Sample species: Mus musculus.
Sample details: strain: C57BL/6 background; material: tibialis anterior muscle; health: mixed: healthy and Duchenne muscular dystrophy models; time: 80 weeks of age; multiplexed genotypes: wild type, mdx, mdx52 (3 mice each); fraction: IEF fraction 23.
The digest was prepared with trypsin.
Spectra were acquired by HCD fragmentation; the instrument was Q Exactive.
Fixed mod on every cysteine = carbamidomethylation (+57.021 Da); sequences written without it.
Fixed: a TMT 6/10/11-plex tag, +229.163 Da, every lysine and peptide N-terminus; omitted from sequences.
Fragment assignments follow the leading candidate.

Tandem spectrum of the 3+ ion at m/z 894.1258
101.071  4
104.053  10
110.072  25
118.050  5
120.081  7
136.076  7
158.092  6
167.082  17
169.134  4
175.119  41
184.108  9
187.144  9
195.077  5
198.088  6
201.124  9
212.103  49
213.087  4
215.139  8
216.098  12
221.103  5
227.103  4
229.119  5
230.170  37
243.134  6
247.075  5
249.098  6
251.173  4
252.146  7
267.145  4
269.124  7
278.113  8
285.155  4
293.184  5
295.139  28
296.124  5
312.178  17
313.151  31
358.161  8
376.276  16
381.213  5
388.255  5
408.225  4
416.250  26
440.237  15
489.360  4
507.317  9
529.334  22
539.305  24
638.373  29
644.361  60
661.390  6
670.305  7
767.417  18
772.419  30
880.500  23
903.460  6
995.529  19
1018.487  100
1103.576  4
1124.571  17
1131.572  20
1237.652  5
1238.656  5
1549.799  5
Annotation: 175.119 y1 | 312.178 y2 | 440.237 y3 | 539.305 y4 | 638.373 y5 | 767.417 y6 | 880.500 y7 | 995.529 y8 | 1124.571 y9 | 1237.652 y10 | 1549.799 y13 | 416.250 b1 | 529.334 b2 | 644.361 b3 | 772.419 b4 | 903.460 b5 | 1018.487 b6 | 1131.572 b7 | 158.092 y1-NH3 | 388.255 a1 | 1103.576 a7 | 184.108 PN-CO internal | 187.144 TL-CO internal | 198.088 NT-H2O internal | 201.124 LD-CO internal | 212.103 PN internal | 215.139 TL internal | 216.098 NT internal | 229.119 LD internal | 243.134 LE internal | 247.075 MD internal | 295.139 PNT-H2O internal | 313.151 PNT internal | 358.161 LED internal | 670.305 PNTLED internal | 101.071 imm(Q) | 104.053 imm(M) | 110.072 imm(H) | 230.170 intact tag | 1238.656 y10+i
Proposed sequence: WLDQMDIPNTLEDLEVVQHR - firm
Matched intensity: 83%
Protein match: Spectrin beta chain, erythrocytic (Sptb, P15508)
Location: 862-881
Protein's organism: Mus musculus
Neutral mass: 2679.356 Da
Order not fixed by the main ion series: P8-T10